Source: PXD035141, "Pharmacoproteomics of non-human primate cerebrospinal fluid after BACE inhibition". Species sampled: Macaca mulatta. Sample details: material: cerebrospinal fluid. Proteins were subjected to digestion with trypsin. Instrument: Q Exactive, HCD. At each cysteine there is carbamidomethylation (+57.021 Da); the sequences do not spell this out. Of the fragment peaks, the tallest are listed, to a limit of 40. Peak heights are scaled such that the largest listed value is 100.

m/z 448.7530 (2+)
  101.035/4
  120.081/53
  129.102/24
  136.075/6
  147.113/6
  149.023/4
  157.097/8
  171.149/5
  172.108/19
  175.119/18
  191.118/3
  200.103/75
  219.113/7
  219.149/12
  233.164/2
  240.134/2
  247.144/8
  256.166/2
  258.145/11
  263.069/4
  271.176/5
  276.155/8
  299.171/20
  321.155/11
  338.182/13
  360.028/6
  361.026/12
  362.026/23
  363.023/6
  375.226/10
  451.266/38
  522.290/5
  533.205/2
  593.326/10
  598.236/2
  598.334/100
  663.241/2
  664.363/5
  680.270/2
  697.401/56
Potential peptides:
* (carb)-GVVFLYR (0.85)
Calculated monoisotopic mass: 895.4916 Da; Backbone bonds with an ion: 6 of 6; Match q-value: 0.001; Order not fixed by the main ion series: none
Peak labels: 101.035 -> b1, 120.081 -> immonium F, 136.075 -> immonium Y, 172.108 -> a2, 175.119 -> y1, 200.103 -> b2, 219.149 -> int. VF-CO, 247.144 -> int. VF, 271.176 -> a3, 299.171 -> b3, 321.155 -> y2-NH3, 338.182 -> y2, 451.266 -> y3, 598.334 -> y4, 697.401 -> y5